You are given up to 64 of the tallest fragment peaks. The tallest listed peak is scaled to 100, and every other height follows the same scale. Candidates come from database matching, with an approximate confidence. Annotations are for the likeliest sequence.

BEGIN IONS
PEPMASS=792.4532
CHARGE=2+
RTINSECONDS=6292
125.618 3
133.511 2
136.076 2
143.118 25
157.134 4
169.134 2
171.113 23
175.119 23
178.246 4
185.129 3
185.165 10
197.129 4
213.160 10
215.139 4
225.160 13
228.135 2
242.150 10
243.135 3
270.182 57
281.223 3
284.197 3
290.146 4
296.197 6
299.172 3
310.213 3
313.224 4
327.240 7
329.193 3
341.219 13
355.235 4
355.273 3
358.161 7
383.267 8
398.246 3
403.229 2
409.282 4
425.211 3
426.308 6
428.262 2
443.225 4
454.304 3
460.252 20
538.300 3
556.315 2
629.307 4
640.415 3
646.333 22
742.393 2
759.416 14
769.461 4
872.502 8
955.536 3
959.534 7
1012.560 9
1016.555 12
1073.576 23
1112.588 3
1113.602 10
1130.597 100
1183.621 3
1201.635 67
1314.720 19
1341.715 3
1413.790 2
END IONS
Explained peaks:
1130.597: y11
1201.635: y12
270.182: b3
143.118: a2
171.113: b2
175.119: y1
1073.576: y10
646.333: y5
460.252: y4
1314.720: y13
759.416: y6
341.219: internal-VLAG
1016.555: y9
185.165: internal-IV-28
242.150: internal-LAG
213.160: internal-IV
383.267: b4
872.502: y7
959.534: y8
426.308: a5
290.146: y2
629.307: y5-17
157.134: internal-LA-28
443.225: y4-17
284.197: internal-VLA
185.129: internal-LA
299.172: internal-LAGG
355.273: a4
454.304: b5
1112.588: y11-18
1183.621: y12-18
1413.790: y14
403.229: y3
742.393: y6-17
Best hit: GIVLAGGGSLLWGLDR
Certainty: 99%
Could also be: nothing close
Elemental formula: C72H118N20O20; Monoisotopic mass: 1582.8831 Da; Mass error: +5.5 ppm; Bonds covered: 14 of 15; Observed mass: 1582.892 Da; Residues the ladder does not order: G1-I2
Probably mixed in: LEDLTGWEVIVGPR (2+, m/z 792.42): b2 243.135, y3 329.193, b3 358.161, y4 428.262, y6 640.415, y7 769.461, y8 955.536, y9 1012.560, y10 1113.602, y12 1341.715

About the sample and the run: The sample was taken from Moorella thermoacetica ATCC 39073. The digestion used trypsin. Spectra from Orbitrap Fusion Lumos, fragmentation method HCD.